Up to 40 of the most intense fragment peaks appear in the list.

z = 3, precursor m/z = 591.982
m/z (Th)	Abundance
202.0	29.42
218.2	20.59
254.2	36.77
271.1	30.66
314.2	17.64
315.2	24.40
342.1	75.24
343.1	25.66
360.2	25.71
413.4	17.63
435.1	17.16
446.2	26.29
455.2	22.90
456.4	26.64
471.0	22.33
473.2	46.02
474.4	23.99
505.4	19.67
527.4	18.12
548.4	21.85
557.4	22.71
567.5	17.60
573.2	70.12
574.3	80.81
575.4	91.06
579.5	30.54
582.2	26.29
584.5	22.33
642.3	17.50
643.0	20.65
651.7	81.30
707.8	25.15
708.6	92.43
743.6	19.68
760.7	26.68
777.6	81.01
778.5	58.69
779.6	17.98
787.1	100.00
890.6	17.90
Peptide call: [Carbamidomethyl]-SGSALEPSVESVKTGIR
Estimated probability: 35%
Observed mass: 1772.924 Da
Assignments:
202.0: b_2
271.1: b_3-H2O
342.1: b_4-H2O
360.2: b_4
446.2: y_4
455.2: b_5-H2O
473.2: b_5
557.4: y_5-NH3
574.3: y_5
642.3: y_12-H2O(2+)
651.7: y_12(2+)
707.8: y_13(2+)
743.6: y_14(2+)
787.1: y_15(2+)

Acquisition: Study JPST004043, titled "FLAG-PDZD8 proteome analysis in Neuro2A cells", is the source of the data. Source species: Mus musculus. Conditions of this sample: strain: Neuro2A; material: anti-FLAG immunoprecipitate from whole cell extract; extract: anti-FLAG affinity purification, SDS-PAGE. Digestion: trypsin. For these measurements the instrument was LTQ Orbitrap. Low-resolution MS/MS; allow 0.5 m/z on fragment masses.